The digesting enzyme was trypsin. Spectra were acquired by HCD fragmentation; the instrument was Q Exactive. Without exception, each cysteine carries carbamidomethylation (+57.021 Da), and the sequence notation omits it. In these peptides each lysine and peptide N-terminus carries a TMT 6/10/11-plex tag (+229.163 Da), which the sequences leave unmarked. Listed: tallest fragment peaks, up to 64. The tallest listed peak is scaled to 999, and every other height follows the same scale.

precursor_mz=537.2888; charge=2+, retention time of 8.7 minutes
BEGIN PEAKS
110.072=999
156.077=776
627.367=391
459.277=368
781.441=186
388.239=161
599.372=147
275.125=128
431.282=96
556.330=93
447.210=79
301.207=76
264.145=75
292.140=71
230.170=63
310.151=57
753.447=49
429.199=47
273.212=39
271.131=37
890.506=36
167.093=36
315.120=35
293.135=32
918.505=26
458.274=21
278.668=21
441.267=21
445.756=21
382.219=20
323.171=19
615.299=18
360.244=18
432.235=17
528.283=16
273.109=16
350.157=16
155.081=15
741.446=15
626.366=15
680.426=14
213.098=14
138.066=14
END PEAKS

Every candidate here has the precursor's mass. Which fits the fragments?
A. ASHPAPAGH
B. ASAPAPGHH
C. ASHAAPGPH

Result: B, ASAPAPGHH. b and y ions with a match: 5 for A, 12 for B and 5 for C.

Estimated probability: 0.99
Fragment matches: 110.072 (imm H) | 138.066 (y1-18) | 155.081 (internal PG) | 156.077 (y1) | 230.170 (cleaved tag) | 273.212 (a1) | 275.125 (y2-18) | 292.140 (internal PGH) | 293.135 (y2) | 301.207 (b1) | 323.171 (internal PAPG) | 350.157 (y3) | 360.244 (a2) | 388.239 (b2) | 429.199 (y4-18) | 431.282 (a3) | 441.267 (b3-18) | 447.210 (y4) | 459.277 (b3) | 528.283 (parent-18^2) | 556.330 (b4) | 599.372 (a5) | 615.299 (y6) | 627.367 (b5) | 753.447 (a7) | 781.441 (b7) | 890.506 (a8) | 918.505 (b8)